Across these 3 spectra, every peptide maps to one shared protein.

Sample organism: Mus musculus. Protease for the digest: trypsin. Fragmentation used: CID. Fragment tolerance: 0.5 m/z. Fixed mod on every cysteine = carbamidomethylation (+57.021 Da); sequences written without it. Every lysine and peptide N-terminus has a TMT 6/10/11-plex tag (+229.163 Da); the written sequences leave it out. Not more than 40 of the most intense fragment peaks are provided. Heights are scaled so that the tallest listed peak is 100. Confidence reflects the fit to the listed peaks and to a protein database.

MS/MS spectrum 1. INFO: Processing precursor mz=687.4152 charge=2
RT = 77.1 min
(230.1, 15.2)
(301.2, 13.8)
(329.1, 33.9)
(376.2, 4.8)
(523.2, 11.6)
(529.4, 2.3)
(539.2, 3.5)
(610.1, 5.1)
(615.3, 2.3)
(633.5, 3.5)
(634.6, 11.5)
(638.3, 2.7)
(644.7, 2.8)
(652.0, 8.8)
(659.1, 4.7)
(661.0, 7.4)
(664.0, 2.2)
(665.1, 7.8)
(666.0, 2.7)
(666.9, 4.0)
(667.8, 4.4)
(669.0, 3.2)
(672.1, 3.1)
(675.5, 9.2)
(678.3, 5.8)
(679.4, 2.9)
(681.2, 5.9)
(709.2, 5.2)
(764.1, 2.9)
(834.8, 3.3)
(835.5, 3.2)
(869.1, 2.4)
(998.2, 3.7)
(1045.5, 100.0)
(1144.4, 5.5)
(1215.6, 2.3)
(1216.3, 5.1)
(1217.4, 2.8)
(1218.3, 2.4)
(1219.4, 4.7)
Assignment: VPIAVCEK
Confidence: very strong
Annotation: 376.2 y1 | 665.1 y3 | 1045.5 y7 | 523.2 y7++ | 329.1 b1 | 539.2 b3 | 610.1 b4 | 709.2 b5 | 301.2 a1 | 681.2 a5 | 678.3 prec-H2O++ | 666.0 y3 iso1

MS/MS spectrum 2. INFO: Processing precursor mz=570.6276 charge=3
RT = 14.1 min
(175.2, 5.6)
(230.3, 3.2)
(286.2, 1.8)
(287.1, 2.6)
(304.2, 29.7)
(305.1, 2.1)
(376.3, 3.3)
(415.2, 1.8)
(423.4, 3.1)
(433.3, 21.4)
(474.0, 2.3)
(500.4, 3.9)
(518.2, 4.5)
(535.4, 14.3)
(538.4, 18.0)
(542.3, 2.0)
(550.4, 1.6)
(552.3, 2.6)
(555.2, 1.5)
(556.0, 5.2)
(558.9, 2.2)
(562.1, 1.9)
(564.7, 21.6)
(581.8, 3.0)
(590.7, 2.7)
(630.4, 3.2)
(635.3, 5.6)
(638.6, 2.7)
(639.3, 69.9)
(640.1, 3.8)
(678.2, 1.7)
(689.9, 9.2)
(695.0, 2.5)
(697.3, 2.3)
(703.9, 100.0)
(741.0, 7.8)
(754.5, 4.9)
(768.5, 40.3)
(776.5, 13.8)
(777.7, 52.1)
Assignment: SGNKTESDEER
Confidence: very strong
Annotation: 175.2 y1 | 304.2 y2 | 433.3 y3 | 635.3 y5 | 423.4 b4++ | 474.0 b5++ | 538.4 b6++ | 639.3 b8++ | 703.9 b9++ | 768.5 b10++ | 564.7 prec-H2O+++

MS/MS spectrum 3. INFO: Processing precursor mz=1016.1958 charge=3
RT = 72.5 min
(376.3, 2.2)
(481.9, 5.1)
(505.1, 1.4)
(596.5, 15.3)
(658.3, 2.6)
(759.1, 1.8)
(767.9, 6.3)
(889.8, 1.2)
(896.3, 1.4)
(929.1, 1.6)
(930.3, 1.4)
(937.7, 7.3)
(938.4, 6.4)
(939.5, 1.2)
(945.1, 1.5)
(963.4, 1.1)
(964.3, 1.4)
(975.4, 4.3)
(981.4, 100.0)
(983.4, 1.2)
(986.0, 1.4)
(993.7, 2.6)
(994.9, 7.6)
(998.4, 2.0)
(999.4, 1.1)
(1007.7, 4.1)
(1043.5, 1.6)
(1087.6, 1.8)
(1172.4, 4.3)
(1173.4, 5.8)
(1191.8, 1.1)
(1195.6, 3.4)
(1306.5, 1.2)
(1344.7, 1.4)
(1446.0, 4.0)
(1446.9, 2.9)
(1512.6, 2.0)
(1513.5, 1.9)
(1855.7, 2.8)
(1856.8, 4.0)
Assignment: EGLESQGLEPQDEVDGGDTQKK
Confidence: very strong
Annotation: 376.3 y1 | 481.9 y4++ | 596.5 y7++ | 937.7 y13++ | 658.3 b4 | 1043.5 b8 | 1172.4 b9 | 1512.6 b12 | 1855.7 b15 | 1856.8 y13-H2O | 1513.5 b12 iso1

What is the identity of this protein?
1-phosphatidylinositol 3-phosphate 5-kinase (Pikfyve, Q9Z1T6).